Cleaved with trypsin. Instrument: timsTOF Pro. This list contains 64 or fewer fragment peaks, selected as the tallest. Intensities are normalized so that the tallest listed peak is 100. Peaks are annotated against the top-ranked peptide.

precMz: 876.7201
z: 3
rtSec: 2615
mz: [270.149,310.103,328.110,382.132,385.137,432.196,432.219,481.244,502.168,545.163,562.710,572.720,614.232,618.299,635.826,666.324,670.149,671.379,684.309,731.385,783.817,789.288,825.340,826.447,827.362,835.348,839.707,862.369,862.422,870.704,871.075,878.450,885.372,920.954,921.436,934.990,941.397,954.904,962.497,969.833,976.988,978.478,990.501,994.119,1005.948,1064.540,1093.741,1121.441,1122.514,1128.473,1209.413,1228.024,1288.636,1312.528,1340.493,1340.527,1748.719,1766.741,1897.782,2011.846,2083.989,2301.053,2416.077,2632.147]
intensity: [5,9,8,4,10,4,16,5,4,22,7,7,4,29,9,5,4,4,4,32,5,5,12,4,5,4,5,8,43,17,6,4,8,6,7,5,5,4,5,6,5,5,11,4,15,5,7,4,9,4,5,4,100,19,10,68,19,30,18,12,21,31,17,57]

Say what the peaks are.
- 310.103: b3-H2O
- 328.110: b3
- 385.137: b4
- 432.219: y4
- 481.244: y8(2+)
- 545.163: b5
- 614.232: b11(2+)
- 618.299: y5
- 635.826: y11-H2O(2+)
- 731.385: y6
- 783.817: b14(2+)
- 789.288: b7
- 825.340: b15-H2O(2+)
- 862.422: y7
- 870.704: p-H2O(3+)
- 976.988: y17(2+)
- 1005.948: b18(2+)
- 1122.514: y19(2+)
- 1209.413: b11-H2O
- 1288.636: y11
- 1312.528: a12
- 1340.527: b12
- 1748.719: b16-H2O
- 1766.741: b16
- 1897.782: b17
- 2083.989: y18
- 2301.053: y20
- 2416.077: y21

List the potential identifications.
DPDGC(cam)MIEDHGLPETVMLWGEAR
Reliability: very strong, 99%

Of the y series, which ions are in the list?
y4, y5, y6, y7, y8, y11, y17, y18, y19, y20 and y21.

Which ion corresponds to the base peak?
m/z: 1288.636 | Ion: y11 | Description: the last 11 residues (PETVMLWGEAR), charge 1+

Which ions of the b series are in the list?
b3, b4, b5, b7, b11, b12, b14, b16, b17 and b18.